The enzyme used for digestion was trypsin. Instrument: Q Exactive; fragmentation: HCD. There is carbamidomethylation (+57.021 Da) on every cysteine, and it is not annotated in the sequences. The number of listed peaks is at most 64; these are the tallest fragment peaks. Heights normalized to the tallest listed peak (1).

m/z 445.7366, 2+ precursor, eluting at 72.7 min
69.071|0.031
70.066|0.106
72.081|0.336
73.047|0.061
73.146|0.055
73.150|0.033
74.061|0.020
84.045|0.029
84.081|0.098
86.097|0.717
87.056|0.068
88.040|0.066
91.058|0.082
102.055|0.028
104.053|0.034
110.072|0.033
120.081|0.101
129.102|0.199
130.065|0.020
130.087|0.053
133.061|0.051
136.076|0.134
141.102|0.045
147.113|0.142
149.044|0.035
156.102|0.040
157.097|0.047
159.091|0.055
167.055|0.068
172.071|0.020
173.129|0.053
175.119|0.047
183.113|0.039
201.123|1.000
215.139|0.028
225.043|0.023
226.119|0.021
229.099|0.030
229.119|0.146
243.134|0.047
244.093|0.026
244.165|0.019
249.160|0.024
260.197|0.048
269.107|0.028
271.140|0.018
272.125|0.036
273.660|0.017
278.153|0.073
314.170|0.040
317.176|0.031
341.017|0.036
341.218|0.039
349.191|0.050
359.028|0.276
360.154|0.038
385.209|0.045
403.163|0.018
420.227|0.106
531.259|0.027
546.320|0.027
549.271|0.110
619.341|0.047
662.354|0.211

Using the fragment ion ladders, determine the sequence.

Precursor (2+) at m/z 445.7366: neutral mass 889.459 Da.

The y-ion series, read from the C-terminus, with a start of 19.018 (water plus a proton):
y1 147.113: +128.095 = K
y2 278.153: +131.040 = M
y3 349.191: +71.038 = A
y4 420.227: +71.036 = A
y5 549.271: +129.044 = E
y6 662.354: +113.083 = L/I
The last y ion falls 228.11 short of MH+, which corresponds to possibly D + L/I, or E + V, or M + P (order not shown)

Combined: <228.11>LEAAMK. These steps give only the mass of each gap. I and L are not distinguished.

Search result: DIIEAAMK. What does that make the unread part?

- DI: calculated 228.111, observed 228.11
Calculated mass 889.458 Da; observed 889.459 Da.

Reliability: 0.99
Annotated peaks:
147.113: y1
278.153: y2
349.191: y3
420.227: y4
549.271: y5
662.354: y6
229.119: b2
129.102: y1-H2O
130.087: y1-NH3
531.259: y5-H2O
88.040: a1
201.123: a2
215.139: internal-IE-CO
243.134: internal-IE
272.125: internal-EAA
314.170: internal-IEA
385.209: internal-IEAA
403.163: internal-EAAM
84.045: imm. E-H2O
84.081: imm. K-NH3
86.097: imm. L/I
102.055: imm. E
104.053: imm. M